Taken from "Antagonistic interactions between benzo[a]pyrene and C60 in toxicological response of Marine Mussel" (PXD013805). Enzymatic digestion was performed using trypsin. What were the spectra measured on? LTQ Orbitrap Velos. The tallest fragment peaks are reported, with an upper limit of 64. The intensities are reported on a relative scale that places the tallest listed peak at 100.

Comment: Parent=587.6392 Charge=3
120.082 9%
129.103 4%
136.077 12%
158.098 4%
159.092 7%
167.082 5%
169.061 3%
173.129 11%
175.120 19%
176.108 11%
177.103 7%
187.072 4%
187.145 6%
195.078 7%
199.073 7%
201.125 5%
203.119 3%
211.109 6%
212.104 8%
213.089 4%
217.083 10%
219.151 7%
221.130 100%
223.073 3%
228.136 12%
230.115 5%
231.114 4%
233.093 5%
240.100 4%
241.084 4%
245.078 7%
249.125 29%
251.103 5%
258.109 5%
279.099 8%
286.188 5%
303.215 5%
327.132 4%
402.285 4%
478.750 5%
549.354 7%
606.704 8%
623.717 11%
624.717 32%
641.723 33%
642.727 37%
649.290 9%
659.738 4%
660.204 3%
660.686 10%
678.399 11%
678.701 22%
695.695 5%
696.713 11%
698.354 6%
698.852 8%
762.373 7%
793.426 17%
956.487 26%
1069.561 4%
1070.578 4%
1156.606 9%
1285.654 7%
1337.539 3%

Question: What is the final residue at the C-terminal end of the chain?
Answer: R, arginine.

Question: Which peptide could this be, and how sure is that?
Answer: TFVQESIYDEFVKR - 99%

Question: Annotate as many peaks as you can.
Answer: 120.08: F immonium | 136.08: Y immonium | 173.13: int. SI-CO | 175.12: y1 | 199.07: int. ES-H2O | 201.13: int. SI | 217.08: int. ES | 221.13: a2 | 228.14: int. VQ | 230.12: int. QE-CO | 231.11: b2-H2O | 240.10: int. QE-H2O | 245.08: int. DE | 249.13: b2 | 251.10: int. YD-CO | 258.11: int. QE | 279.10: int. YD | 286.19: y2-NH3 | 303.22: y2 | 402.29: y3 | 478.75: y7 2+ | 549.35: y4 | 678.40: y5 | 698.35: y11-H2O 2+ | 698.85: y11-NH3 2+ | 793.43: y6 | 956.49: y7 | 1156.61: y9 | 1285.65: y10

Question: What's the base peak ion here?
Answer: The identity of the m/z 221.130 peak is a2: the first 2 residues (TF), charge 1+, minus CO.

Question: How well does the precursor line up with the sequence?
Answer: The calculated m/z is 587.6333, so the error is +10.0 ppm.